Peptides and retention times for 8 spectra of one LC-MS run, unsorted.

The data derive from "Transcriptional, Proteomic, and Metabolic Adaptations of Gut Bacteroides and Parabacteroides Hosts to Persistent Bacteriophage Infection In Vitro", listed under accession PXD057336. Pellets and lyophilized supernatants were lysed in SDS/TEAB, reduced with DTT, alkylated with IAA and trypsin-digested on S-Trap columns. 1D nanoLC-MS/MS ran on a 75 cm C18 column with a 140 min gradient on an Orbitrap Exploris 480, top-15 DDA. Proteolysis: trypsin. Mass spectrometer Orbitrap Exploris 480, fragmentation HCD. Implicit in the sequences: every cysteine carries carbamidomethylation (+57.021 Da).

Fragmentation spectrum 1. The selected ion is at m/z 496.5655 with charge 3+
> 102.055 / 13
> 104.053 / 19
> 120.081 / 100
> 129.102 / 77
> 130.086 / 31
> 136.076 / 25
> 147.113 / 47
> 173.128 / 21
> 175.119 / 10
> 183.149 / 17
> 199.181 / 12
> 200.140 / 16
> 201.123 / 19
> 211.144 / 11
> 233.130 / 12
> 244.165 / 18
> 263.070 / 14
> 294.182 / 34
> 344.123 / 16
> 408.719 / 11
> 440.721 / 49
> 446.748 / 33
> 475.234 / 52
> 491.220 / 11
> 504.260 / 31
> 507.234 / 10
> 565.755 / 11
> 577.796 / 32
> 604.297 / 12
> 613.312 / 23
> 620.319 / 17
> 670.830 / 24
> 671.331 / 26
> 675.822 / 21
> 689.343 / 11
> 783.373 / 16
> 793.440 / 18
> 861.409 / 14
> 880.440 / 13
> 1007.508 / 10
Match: M[Oxidation]DAFDAIREEFK (confidence 0.99)
Fragment ions:
147.11  y1+
294.18  y2+
446.75  y7++
1007.51  y8+
504.26  y8++
577.80  y9++
613.31  y10++
670.83  y11++
263.07  b2+
129.10  y1-H2O+
130.09  y1-NH3+
475.23  parent-CH4SO+++
102.06  imm. E
104.05  imm. M
120.08  imm. F
671.33  y11++ isotope
RT (min): 88.0

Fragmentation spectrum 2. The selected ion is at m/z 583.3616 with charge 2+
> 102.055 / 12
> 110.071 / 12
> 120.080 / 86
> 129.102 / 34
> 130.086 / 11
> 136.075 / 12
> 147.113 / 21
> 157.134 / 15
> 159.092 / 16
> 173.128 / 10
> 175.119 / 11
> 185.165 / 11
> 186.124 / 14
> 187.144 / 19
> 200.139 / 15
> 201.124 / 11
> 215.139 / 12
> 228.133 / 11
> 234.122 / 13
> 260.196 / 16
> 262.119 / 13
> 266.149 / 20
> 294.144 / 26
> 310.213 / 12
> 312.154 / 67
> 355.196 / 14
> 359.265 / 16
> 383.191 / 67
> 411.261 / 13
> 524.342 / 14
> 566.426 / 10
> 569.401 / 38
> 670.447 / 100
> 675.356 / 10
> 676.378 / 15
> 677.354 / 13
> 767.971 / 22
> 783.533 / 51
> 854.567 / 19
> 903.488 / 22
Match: [Gln->pyro-Glu]-QSLAITPIVLK (confidence 0.99)
Fragment ions:
147.11  y1+
260.20  y2+
359.27  y3+
569.40  y5+
670.45  y6+
783.53  y7+
854.57  y8+
312.15  b3+
383.19  b4+
129.10  y1-H2O+
130.09  y1-NH3+
294.14  b3-H2O+
677.35  b7-NH3+
355.20  a4+
173.13  internal-SL-CO
187.14  internal-IT-CO
201.12  internal-SL
215.14  internal-IT
310.21  internal-PIV
411.26  internal-TPIV
RT (min): 110.4

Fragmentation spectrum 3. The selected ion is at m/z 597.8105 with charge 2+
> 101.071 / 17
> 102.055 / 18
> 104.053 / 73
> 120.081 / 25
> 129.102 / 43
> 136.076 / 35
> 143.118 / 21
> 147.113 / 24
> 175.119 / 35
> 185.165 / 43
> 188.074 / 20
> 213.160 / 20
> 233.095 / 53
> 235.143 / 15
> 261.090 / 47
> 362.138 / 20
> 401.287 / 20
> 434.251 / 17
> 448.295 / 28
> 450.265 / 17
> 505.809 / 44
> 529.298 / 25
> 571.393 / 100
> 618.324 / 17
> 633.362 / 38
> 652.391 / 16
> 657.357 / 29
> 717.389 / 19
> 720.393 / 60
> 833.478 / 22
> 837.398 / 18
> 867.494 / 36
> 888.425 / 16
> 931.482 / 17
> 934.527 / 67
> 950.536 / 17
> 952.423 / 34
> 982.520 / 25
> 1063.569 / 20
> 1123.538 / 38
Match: METISPFELK (confidence 0.90)
Fragment ions:
147.11  y1+
633.36  y5+
720.39  y6+
833.48  y7+
934.53  y8+
1063.57  y9+
261.09  b2+
362.14  b3+
129.10  y1-H2O+
233.10  a2+
102.06  imm. E
104.05  imm. M
120.08  imm. F
Likely interfering peptide: VIDPLGAPLDGK (2+, m/z 597.84): b2+ 213.16, y5+ 529.30, y7+ 657.36, y9+ 867.49, y10+ 982.52
RT (min): 78.4

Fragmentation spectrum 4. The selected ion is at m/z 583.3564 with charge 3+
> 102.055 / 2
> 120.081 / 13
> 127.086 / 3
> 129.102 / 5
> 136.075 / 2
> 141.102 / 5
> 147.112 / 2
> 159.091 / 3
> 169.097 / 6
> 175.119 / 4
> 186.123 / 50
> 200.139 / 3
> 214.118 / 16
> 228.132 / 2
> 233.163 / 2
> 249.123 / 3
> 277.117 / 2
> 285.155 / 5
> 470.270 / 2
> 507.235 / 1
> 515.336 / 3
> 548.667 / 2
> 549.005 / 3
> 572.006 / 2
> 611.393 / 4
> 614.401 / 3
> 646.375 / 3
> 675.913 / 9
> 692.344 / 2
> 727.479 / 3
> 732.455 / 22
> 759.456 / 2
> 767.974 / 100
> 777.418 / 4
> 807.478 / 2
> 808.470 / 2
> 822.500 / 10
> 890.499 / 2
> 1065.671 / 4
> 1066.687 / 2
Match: NVALERPIQLVNILR (confidence 0.99)
Fragment ions:
175.12  y1+
614.40  y5+
727.48  y6+
1065.67  y9+
611.39  y10++
675.91  y11++
732.46  y12++
767.97  y13++
214.12  b2+
285.16  b3+
759.46  y13-NH3++
186.12  a2+
200.14  internal-NI-CO
228.13  internal-NI
470.27  internal-ALER
102.06  imm. E
RT (min): 104.4

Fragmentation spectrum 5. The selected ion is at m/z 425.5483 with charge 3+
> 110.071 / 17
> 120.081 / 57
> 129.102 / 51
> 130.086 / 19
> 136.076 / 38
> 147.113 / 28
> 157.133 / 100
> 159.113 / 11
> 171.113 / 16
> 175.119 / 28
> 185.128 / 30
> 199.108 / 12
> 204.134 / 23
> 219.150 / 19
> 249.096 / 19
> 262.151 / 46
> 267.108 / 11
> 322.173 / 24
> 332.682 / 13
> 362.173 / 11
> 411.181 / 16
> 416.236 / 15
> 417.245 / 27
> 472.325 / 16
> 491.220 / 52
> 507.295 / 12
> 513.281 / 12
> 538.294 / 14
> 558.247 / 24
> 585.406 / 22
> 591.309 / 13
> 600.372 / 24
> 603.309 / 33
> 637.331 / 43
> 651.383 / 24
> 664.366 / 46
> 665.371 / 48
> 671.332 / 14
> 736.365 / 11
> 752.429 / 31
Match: LCHFILGGDSR (confidence 0.99)
Fragment ions:
175.12  y1+
262.15  y2+
491.22  y5+
411.18  b3+
558.25  b4+
671.33  b5+
110.07  imm. H
120.08  imm. F
RT (min): 54.0

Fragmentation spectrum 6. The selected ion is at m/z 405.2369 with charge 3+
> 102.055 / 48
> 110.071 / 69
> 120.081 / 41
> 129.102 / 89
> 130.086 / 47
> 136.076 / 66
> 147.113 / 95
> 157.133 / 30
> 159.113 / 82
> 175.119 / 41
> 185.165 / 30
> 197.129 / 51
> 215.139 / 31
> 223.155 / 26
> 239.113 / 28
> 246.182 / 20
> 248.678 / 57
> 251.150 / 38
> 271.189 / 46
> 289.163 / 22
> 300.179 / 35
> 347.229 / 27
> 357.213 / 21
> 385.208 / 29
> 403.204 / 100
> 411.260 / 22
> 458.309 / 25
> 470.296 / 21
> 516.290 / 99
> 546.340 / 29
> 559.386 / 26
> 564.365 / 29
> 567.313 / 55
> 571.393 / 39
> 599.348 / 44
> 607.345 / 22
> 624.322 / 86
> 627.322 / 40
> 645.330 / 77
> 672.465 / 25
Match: IKDLVELNNR (confidence 0.99)
Fragment ions:
175.12  y1+
289.16  y2+
403.20  y3+
516.29  y4+
645.33  y5+
357.21  b3+
470.30  b4+
627.32  y5-H2O+
607.35  parent++
102.06  imm. E
RT (min): 48.9

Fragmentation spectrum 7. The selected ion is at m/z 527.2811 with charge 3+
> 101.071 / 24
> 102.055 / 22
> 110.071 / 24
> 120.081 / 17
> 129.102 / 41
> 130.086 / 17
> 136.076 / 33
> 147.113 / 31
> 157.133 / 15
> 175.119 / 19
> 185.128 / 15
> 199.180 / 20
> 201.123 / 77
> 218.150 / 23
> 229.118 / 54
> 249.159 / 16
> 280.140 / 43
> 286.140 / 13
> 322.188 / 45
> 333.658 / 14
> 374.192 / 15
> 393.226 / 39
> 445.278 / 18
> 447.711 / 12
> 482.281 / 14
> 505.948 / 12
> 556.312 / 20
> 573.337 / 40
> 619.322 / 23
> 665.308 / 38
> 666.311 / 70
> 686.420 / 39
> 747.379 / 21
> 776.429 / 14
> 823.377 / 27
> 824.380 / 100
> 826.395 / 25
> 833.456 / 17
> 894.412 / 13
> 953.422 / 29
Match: AAHLPEQM[Oxidation]IQNIAK (confidence 0.99)
Fragment ions:
147.11  y1+
218.15  y2+
445.28  y4+
573.34  y5+
686.42  y6+
833.46  y7+
280.14  b3+
393.23  b4+
619.32  b6+
747.38  b7+
374.19  b7++
894.41  b8+
447.71  b8++
129.10  y1-H2O+
130.09  y1-NH3+
201.12  y2-NH3+
556.31  y5-NH3+
505.95  parent-CH4SO+++
157.13  internal-IA-CO
185.13  internal-IA
322.19  internal-AHL
101.07  imm. Q
102.06  imm. E
110.07  imm. H
RT (min): 54.9

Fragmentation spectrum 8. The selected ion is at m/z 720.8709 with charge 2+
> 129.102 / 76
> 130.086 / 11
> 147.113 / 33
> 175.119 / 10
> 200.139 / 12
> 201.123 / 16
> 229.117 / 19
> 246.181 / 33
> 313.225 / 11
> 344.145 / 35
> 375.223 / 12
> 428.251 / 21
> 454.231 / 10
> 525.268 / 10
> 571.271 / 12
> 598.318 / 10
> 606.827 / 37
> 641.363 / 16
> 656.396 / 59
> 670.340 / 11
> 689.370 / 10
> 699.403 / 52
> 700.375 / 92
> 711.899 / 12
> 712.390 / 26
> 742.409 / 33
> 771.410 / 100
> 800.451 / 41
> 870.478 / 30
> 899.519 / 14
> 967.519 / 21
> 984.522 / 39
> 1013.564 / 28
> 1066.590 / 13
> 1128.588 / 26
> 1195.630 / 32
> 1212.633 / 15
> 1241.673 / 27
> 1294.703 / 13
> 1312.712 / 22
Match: VEDLNVAPQQTAR (confidence 0.90)
Fragment ions:
175.12  y1+
700.38  y6+
771.41  y7+
870.48  y8+
984.52  y9+
1212.63  y11+
229.12  b2+
344.15  b3+
571.27  b5+
670.34  b6+
201.12  a2+
Likely interfering peptide: KALDNVTPQVEVK (2+, m/z 720.91): y1+ 147.11, b2+ 200.14, y2+ 246.18, b3+ 313.23, y3+ 375.22, b4+ 428.25, b6+ 641.36, y6+ 699.40, b7+ 742.41, y7+ 800.45, y8+ 899.52, b9+ 967.52, y9+ 1013.56, b10+ 1066.59, y10+ 1128.59, b11+ 1195.63, y11+ 1241.67, b12+ 1294.70, y12+ 1312.71
RT (min): 49.0